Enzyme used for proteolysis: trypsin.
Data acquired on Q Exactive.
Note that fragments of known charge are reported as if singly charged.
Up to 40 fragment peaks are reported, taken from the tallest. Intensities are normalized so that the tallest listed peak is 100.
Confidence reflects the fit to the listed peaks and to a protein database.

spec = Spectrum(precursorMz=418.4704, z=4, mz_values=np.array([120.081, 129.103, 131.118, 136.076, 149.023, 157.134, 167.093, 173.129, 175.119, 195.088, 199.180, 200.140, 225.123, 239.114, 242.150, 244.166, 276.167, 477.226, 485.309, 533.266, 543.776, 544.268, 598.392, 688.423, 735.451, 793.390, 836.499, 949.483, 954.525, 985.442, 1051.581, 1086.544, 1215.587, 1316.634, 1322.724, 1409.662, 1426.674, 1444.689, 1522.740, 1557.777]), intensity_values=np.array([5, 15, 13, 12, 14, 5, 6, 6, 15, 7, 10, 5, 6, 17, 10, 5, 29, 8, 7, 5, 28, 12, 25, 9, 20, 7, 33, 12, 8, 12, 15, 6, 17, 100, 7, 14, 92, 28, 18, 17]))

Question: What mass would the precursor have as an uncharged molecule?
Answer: In daltons, 1669.852, from (m/z − 1.00728) × 4.

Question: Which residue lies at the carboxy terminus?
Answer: Residue: arginine (R).

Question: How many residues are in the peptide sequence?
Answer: Residue count: 14.

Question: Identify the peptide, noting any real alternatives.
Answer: ILQTEHRPYGAETR
Reliability: confident

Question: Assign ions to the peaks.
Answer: immonium Y = 136.076, y1 = 175.119, a2 = 199.180, LQ internal = 242.150, y2 = 276.167, y5 = 533.266, y9++ = 543.776, y7 = 793.390, y8 = 949.483, y9 = 1086.544, y10 = 1215.587, y11 = 1316.634, y12-H2O = 1426.674, y12 = 1444.689, y13 = 1557.777

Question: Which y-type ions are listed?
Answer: y1, y2, y5, y7, y8, y9, y10, y11, y12 and y13.

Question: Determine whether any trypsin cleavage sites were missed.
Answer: No missed sites.

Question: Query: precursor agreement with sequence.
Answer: Using the theoretical m/z of 418.4707, one obtains an error of -0.7 ppm.

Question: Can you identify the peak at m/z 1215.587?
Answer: What appears at m/z 1215.587 is y10, namely the last 10 residues (EHRPYGAETR), charge 1+.